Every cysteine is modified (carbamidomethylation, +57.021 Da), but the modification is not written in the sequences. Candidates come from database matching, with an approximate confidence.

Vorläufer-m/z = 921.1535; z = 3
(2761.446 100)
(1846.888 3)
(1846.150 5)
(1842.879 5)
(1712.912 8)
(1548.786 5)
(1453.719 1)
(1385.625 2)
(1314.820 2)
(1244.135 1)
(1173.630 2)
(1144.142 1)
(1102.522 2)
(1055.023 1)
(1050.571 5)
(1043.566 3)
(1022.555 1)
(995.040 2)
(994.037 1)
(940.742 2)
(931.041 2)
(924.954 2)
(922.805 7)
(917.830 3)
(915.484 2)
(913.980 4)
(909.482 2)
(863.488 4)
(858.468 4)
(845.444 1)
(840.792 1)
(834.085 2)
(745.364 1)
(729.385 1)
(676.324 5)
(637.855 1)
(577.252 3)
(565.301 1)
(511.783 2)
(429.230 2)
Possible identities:
1. GHIASVLNAWPEDVVK(hib)AIVVTDGER, long shot, 35%
2. anything else, likely, 65%
What each peak is:
577.25 y5
676.32 y6
1173.63 y10
1712.91 y15
565.30 b6
863.49 b9
745.36 b14^2+
994.04 b18^2+
1043.57 b19^2+
915.48 parent-NH3^3+
2761.45 parent

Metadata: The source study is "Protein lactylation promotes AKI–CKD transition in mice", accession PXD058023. Material from Mus musculus was analysed. Conditions of this sample: material: kidney. Peptides were produced with trypsin as the protease. MS instrument: timsTOF Pro. The peak lists were processed by MaxQuant, which moves fragments of known charge to their 1+ m/z.